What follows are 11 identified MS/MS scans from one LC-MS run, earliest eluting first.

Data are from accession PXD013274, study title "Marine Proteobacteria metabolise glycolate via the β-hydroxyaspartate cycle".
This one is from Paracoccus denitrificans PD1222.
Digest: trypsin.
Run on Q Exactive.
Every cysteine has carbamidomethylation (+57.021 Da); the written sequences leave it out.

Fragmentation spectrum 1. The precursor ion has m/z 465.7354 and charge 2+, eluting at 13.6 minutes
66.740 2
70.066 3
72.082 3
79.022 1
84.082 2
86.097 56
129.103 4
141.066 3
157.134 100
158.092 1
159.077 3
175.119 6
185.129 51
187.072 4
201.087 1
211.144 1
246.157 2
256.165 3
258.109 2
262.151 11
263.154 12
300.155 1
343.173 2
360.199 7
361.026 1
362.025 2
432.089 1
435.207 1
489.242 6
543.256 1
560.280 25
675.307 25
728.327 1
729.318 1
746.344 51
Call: ALADAENAR (0.99)
Protein match: Protein GrpE (grpE, A1AXY1); Neutral mass: 929.456 Da
Explained peaks:
  86.10 imm. L/I
  157.13 a2
  158.09 y1-NH3
  159.08 internal AD-CO
  175.12 y1
  185.13 b2
  187.07 internal AD
  201.09 internal AE
  246.16 y2
  256.17 b3
  258.11 internal ADA
  300.16 internal LAD
  343.17 y3-NH3
  360.20 y3
  489.24 y4
  543.26 y5-NH3
  560.28 y5
  675.31 y6
  728.33 y7-H2O
  729.32 y7-NH3
  746.34 y7

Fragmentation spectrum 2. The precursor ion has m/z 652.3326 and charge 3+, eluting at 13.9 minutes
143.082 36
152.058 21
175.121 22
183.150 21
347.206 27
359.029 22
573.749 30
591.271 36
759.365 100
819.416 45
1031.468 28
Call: AAEDAKKPIGQSPAEDATR (0.90)
Protein match: Sec-independent protein translocase protein TatA (tatA, A1B0H4); Neutral mass: 1953.976 Da
Explained peaks:
  143.08 b2
  175.12 y1
  347.21 y3
  591.27 y5
  759.37 y7
  1031.47 y10

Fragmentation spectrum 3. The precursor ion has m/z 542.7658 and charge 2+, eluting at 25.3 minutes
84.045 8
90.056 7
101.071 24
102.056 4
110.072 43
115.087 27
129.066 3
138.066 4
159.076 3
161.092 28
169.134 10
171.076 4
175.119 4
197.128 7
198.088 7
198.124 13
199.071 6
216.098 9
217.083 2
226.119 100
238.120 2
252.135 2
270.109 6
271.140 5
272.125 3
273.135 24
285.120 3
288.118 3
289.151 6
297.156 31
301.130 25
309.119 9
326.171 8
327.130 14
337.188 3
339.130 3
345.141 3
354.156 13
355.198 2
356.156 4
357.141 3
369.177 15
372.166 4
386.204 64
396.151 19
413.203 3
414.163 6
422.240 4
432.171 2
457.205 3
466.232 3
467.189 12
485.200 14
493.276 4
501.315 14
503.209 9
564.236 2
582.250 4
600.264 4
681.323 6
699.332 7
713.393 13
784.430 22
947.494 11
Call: ESQSAPVPQAA (0.99)
Protein match: Cobalt transporter, subunit CbtA (Pden_2525, A1B518); Neutral mass: 1083.517 Da
Explained peaks:
  84.05 imm. E-H2O
  90.06 y1
  101.07 imm. Q
  102.06 a1
  161.09 y2
  199.07 b2-H2O
  217.08 b2
  271.14 y3-H2O
  272.13 y3-NH3
  289.15 y3
  297.16 internal PQA
  327.13 b3-H2O
  345.14 b3
  355.20 internal SAPV
  369.18 y4-NH3
  386.20 y4
  414.16 b4-H2O
  422.24 internal PVPQ
  432.17 b4
  485.20 b5-H2O
  493.28 internal PVPQA
  503.21 b5
  582.25 b6-H2O
  600.26 b6
  681.32 b7-H2O
  699.33 b7

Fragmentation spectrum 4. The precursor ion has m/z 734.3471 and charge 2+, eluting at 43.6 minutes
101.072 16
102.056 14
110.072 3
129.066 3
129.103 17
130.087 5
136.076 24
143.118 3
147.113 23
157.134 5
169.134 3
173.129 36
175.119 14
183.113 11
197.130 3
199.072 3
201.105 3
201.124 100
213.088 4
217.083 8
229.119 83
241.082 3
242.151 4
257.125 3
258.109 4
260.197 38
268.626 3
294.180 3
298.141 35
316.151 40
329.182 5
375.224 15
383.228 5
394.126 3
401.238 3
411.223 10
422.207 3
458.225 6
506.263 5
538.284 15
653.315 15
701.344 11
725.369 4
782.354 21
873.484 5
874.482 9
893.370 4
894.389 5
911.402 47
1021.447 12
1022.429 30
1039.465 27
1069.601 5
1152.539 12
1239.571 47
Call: VESLQEEDYDLK (0.99)
Protein match: Surface antigen (D15) (Pden_2679, A1B5H2); Neutral mass: 1466.680 Da
Explained peaks:
  101.07 imm. Q
  102.06 imm. E
  129.10 y1-H2O
  130.09 y1-NH3
  136.08 imm. Y
  147.11 y1
  199.07 internal ES-H2O
  201.12 a2
  217.08 internal ES
  229.12 b2
  242.15 internal LQ
  258.11 internal QE
  260.20 y2
  298.14 b3-H2O
  316.15 b3
  329.18 internal SLQ
  375.22 y3
  394.13 internal DYD
  411.22 b4-H2O
  458.23 internal ESLQ
  538.28 y4
  653.32 y5
  782.35 y6
  911.40 y7
  1021.45 y8-H2O
  1022.43 y8-NH3
  1039.47 y8
  1152.54 y9
  1239.57 y10

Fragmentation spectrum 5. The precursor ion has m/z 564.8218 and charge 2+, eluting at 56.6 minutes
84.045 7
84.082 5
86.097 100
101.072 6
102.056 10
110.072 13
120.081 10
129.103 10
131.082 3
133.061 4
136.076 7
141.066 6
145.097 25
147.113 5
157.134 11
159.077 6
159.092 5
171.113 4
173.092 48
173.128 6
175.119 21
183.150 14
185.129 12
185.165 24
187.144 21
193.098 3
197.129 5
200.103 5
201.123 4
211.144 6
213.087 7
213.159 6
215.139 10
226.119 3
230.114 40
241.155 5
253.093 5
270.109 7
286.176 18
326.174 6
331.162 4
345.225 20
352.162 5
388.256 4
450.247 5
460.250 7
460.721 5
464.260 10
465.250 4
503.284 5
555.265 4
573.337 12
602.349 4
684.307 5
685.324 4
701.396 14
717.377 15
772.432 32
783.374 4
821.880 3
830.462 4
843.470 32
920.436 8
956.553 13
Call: TALAAQLDGIR (0.99)
Protein match: Transcriptional regulator, IclR family (Pden_3479, A1B7Q5); Neutral mass: 1127.629 Da
Explained peaks:
  84.05 imm. Q-NH3
  86.10 imm. L/I
  101.07 imm. Q
  145.10 a2
  157.13 internal AL-CO
  171.11 internal GI
  173.09 b2
  175.12 y1
  185.13 internal AL
  200.10 internal AQ
  286.18 b3
  345.23 y3
  460.25 y4
  573.34 y5
  701.40 y6
  772.43 y7
  843.47 y8
  956.55 y9

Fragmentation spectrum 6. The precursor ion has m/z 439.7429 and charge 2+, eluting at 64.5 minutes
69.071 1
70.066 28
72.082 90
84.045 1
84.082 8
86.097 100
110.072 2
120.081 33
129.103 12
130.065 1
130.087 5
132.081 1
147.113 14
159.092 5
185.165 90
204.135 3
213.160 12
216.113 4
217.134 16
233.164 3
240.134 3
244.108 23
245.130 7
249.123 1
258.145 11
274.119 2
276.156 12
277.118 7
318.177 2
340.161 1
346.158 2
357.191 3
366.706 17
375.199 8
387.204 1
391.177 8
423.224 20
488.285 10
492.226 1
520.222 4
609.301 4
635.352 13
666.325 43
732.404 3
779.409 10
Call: VIGWFEK (0.99)
Protein match: 3-isopropylmalate dehydrogenase (leuB, A1AZ60); Neutral mass: 877.471 Da
Explained peaks:
  72.08 imm. V
  84.05 imm. E-H2O
  84.08 imm. K-NH3
  86.10 imm. L/I
  120.08 imm. F
  129.10 y1-H2O
  130.09 y1-NH3
  147.11 y1
  159.09 imm. W
  185.17 a2
  213.16 b2
  216.11 internal GW-CO
  244.11 internal GW
  249.12 internal FE-CO
  258.15 y2-H2O
  276.16 y2
  277.12 internal FE
  357.19 internal IGW
  391.18 internal GWF
  423.22 y3
  520.22 internal GWFE
  609.30 y4
  666.33 y5
  779.41 y6

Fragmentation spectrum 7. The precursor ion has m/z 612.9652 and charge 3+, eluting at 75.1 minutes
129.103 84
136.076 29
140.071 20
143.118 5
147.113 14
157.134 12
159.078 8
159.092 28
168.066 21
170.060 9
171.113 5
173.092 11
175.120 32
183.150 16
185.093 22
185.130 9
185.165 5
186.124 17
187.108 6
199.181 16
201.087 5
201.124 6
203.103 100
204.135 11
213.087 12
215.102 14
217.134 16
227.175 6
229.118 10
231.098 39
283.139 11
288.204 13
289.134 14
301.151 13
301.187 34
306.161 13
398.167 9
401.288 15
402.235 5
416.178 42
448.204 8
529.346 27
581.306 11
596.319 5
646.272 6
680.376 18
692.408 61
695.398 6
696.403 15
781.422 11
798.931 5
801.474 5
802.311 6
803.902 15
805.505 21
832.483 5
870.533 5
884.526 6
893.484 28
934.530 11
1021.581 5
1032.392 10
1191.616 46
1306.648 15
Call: TEDGKDPCELYQLLR (0.99)
Protein match: Invasion associated locus B family protein (Pden_1381, A1B1T8); Neutral mass: 1835.874 Da
Explained peaks:
  136.08 imm. Y
  175.12 y1
  186.12 internal GK
  199.18 internal LL-CO
  203.10 a2
  213.09 b2-H2O
  227.18 internal LL
  231.10 b2
  288.20 y2
  301.15 internal DGK
  401.29 y3
  416.18 internal DGKD
  529.35 y4
  596.32 y9²⁺
  646.27 b6
  692.41 y5
  803.90 y13²⁺
  805.51 y6
  934.53 y7
  1032.39 b9
  1191.62 y9
  1306.65 y10

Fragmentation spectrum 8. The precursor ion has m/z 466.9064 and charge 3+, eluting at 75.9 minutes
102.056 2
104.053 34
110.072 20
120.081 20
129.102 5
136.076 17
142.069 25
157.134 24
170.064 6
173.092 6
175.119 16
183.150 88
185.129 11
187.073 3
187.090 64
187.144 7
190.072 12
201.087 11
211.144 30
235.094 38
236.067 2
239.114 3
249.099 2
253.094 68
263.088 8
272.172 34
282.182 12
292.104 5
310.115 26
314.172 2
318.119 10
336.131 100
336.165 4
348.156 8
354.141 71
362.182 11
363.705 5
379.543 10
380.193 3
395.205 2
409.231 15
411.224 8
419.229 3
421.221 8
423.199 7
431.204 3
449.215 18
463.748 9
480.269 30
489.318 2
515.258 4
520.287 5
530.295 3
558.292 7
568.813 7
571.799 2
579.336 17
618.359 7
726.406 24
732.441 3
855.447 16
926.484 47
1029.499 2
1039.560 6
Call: MMPIAEFVAHPR (0.99)
Protein match: NUDIX hydrolase (Pden_0058, A1AY31); Neutral mass: 1397.697 Da
Explained peaks:
  102.06 imm. E
  104.05 imm. M
  110.07 imm. H
  120.08 imm. F
  175.12 y1
  235.09 a2
  263.09 b2
  272.17 y2
  282.18 internal PIA
  314.17 internal IAE
  348.16 internal AEF
  363.71 y6²⁺
  379.54 y10³⁺
  409.23 y3
  411.22 internal PIAE
  463.75 y8²⁺
  480.27 y4
  520.29 y9²⁺
  558.29 internal PIAEF
  568.81 y10²⁺
  579.34 y5
  726.41 y6
  855.45 y7
  926.48 y8
  1039.56 y9

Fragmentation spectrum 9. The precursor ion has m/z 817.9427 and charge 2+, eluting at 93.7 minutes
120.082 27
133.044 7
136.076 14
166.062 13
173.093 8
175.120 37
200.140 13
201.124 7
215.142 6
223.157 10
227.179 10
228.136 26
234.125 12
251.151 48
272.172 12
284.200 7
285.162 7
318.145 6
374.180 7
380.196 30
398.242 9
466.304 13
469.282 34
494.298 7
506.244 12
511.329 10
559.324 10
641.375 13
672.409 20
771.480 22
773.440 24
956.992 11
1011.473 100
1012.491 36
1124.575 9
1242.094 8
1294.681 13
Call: NLLGLLPPADTEEPR (0.99)
Protein match: Transcriptional regulator, LysR family (Pden_3454, A1B7N1); Neutral mass: 1633.871 Da
Explained peaks:
  175.12 y1
  200.14 a2
  228.14 b2
  272.17 y2
  284.20 internal LLG
  398.24 b4
  494.30 b5-NH3
  506.24 y9²⁺
  511.33 b5
  1011.47 y9
  1124.58 y10
  1294.68 y12

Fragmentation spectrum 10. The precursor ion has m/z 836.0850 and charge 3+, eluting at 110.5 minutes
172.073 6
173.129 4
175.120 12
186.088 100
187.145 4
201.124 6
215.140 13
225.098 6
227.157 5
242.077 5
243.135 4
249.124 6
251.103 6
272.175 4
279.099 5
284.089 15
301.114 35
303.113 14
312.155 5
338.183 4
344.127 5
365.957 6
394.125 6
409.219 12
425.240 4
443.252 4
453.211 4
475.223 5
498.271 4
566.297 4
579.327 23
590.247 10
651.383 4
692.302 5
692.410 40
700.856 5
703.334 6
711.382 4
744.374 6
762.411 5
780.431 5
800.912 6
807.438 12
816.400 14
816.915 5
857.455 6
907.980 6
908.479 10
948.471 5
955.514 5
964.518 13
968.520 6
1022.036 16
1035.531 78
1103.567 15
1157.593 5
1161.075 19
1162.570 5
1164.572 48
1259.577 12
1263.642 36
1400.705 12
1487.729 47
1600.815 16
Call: NADYDLTIISHVEPMDIGIYAR (0.99)
Protein match: Extracellular solute-binding protein, family 5 (Pden_0810, A1B078); Neutral mass: 2505.233 Da
Explained peaks:
  173.13 internal IS-CO
  175.12 y1
  186.09 b2
  187.15 internal LT-CO
  201.12 internal IS
  215.14 internal LT
  225.10 internal SH
  251.10 internal DY-CO
  279.10 internal DY
  284.09 b3-NH3
  301.11 b3
  338.18 internal ISH
  344.13 internal PMD
  394.13 internal DYD
  409.22 y3
  443.25 internal DLTI
  453.21 internal SHVE
  579.33 y5
  692.41 y6
  700.86 y12²⁺
  744.37 y13²⁺
  800.91 y14²⁺
  807.44 y7
  857.46 y15²⁺
  907.98 y16²⁺
  908.48 y16²⁺ iso1
  955.51 y17-H2O²⁺
  964.52 y17²⁺
  1022.04 y18²⁺
  1035.53 y9
  1103.57 y19²⁺
  1161.08 y20²⁺
  1164.57 y10
  1263.64 y11
  1400.71 y12
  1487.73 y13
  1600.82 y14

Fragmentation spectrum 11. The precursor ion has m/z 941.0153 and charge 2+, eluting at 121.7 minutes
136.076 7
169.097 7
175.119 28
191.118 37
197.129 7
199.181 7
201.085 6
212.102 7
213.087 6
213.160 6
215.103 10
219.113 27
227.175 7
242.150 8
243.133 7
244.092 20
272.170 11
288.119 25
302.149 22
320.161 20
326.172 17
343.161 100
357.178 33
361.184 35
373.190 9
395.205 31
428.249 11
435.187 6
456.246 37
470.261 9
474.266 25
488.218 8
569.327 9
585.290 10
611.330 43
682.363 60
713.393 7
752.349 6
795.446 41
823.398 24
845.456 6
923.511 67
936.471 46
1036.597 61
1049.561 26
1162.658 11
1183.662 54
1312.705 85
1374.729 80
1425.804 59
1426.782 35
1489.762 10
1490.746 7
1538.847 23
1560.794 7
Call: VDQLLEFLQIAHLGER (0.99)
Protein match: Sulfate ABC transporter, ATPase subunit (Pden_1797, A1B300); Neutral mass: 1880.016 Da
Explained peaks:
  175.12 y1
  199.18 internal LL-CO
  215.10 b2
  227.18 internal LL
  242.15 internal QL
  243.13 internal LE
  244.09 internal DQ
  343.16 b3
  357.18 internal DQL
  361.18 y3
  428.25 a4
  456.25 b4
  470.26 internal DQLL
  474.27 y4
  569.33 b5
  611.33 y5
  682.36 y6
  713.39 y12²⁺
  795.45 y7
  845.46 b7
  923.51 y8
  1036.60 y9
  1183.66 y10
  1312.71 y11
  1425.80 y12
  1538.85 y13
Likely interfering peptide: AFTADPDLILAELDYGR/2 at m/z 940.47, with b2 219.11, b3 320.16, y3 395.21, y7 823.40, y9 1049.56, y12 1374.73, y13 1489.76, y14 1560.79